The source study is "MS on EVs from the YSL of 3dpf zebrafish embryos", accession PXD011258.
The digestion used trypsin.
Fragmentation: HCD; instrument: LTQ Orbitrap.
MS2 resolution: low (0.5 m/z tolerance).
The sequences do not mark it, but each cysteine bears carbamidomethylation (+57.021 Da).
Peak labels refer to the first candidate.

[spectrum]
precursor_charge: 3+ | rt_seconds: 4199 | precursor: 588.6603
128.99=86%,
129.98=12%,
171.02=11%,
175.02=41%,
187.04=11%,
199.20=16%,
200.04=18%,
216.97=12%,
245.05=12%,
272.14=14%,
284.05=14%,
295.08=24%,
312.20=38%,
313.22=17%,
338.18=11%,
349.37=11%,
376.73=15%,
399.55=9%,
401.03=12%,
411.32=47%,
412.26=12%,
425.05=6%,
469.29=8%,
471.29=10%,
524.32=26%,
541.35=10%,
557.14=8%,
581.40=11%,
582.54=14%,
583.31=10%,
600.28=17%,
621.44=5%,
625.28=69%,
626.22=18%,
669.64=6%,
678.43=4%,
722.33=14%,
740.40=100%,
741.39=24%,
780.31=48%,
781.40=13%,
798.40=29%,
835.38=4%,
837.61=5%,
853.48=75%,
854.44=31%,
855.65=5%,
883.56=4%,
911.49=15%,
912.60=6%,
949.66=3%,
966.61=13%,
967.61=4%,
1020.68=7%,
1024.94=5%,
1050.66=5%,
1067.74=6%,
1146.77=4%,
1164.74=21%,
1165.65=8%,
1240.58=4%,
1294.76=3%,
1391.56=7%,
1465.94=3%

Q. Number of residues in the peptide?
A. 16 residues long.

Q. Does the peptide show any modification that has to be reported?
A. The answer is no.

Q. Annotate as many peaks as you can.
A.
- 175.02: y1
- 312.20: y2
- 411.32: y3
- 524.32: y4
- 625.28: y5
- 740.40: y6
- 853.48: y7
- 966.61: y8
- 1067.74: y9
- 1164.74: y10
- 200.04: b2
- 128.99: b3(2+)
- 471.29: b5
- 600.28: b6
- 349.37: b7(2+)
- 798.40: b8
- 399.55: b8(2+)
- 911.49: b9
- 1240.58: b12
- 295.08: y2-NH3
- 722.33: y6-H2O
- 835.38: y7-H2O
- 1050.66: y9-NH3
- 338.18: b4-H2O
- 412.26: y3+i
- 626.22: y5+i
- 741.39: y6+i
- 854.44: y7+i
- 912.60: b9+i
- 967.61: y8+i
- 1165.65: y10+i

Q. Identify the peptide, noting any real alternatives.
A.
1) AKGVDEPTIIDTLVHR (prob. 0.99)

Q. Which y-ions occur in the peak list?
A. y1, y2, y3, y4, y5, y6, y7, y8, y9 and y10.

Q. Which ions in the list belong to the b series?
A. b2, b3, b5, b6, b7, b8, b9 and b12.

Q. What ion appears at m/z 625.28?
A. The peak at m/z 625.28 is the ion y5, which here means the last 5 residues (TLVHR), charge 1+.

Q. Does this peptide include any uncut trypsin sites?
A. The peptide has 1, after K2.